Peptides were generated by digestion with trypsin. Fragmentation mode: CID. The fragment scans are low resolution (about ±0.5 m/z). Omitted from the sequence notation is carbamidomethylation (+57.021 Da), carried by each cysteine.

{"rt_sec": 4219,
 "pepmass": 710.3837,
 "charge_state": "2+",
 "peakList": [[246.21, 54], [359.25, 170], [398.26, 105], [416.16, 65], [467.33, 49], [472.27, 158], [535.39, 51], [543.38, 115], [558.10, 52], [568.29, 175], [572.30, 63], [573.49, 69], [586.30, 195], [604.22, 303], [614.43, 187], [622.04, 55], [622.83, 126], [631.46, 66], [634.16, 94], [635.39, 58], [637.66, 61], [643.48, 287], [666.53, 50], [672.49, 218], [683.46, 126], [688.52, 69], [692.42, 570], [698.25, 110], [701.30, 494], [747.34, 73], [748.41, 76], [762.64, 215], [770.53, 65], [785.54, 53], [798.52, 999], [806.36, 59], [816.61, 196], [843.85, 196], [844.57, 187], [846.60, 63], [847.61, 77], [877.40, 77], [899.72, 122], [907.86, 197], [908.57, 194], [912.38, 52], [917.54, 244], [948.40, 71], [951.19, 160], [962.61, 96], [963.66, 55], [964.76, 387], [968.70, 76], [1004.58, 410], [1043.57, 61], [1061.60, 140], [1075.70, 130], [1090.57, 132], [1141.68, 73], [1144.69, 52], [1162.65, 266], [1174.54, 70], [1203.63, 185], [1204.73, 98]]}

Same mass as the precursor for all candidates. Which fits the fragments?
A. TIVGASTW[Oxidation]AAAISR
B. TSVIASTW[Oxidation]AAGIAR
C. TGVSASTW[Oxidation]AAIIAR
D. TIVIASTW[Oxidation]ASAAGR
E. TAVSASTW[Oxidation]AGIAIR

Candidate C: TGVSASTW[Oxidation]AAIIAR.

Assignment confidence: probable, 90%
Peak annotations: y2 246.21 | y3 359.25 | b5-18 398.26 | b5 416.16 | y4 472.27 | y5 543.38 | b7-18 586.30 | b7 604.22 | y6 614.43 | y12^2 631.46 | precursor-18^2 701.30 | b8 806.36 | y7 816.61 | b9 877.40 | y8 917.54 | b10 948.40 | y9 1004.58 | b11-18 1043.57 | b11 1061.60 | y10 1075.70 | y11-18 1144.69 | y11 1162.65 | b12 1174.54